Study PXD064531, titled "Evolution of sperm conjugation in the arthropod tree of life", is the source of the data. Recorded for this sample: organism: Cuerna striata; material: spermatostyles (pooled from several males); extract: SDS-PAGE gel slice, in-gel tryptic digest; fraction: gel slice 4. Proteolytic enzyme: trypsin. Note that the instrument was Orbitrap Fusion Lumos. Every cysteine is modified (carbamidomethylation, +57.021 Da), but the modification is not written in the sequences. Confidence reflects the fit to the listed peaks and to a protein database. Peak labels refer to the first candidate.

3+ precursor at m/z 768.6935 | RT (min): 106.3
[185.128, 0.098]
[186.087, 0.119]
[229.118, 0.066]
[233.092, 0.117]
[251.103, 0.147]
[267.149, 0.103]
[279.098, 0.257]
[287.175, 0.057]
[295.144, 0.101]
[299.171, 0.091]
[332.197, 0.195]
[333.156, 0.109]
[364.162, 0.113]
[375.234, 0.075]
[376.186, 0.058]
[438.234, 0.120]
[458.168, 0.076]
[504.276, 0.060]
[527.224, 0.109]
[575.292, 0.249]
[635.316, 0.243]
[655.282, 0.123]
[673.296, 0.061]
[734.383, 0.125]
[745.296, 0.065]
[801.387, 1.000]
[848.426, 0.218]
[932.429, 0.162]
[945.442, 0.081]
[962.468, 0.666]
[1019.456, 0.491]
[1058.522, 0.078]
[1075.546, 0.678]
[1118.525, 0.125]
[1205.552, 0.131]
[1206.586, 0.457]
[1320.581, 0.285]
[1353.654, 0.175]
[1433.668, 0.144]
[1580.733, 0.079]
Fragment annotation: y3 +YQK 438.234, y4 +H 575.292, y6 +PE 801.387, y7 +M 932.429, y8 +S 1019.456, y9 +V 1118.525, y10 +S 1205.552, y11 +D 1320.581, y12 +L 1433.668, y13 +F 1580.733, b2 +YD 279.098, a2 251.103, internal GQ 186.087, internal DL 229.118, internal FF-CO 267.149, internal FF 295.144, internal LGQ 299.171, internal GQF 333.156, internal PEH 364.162, internal FLD 376.186, internal PEHY 527.224, internal PEHYQ 655.282
Candidates, best first: {"YDLGQFFLDSVSMPEHYQK": 0.99}
Formula: C106H150N24O32S
Calculated mass: 2303.0569 Da
Mass error: +0.8 ppm
Matched intensity: 54%
Bond coverage: 11 of 18
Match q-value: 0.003
Residues the ladder does not order: Y1-D2, L3-F6, P14-E15, Y17-K19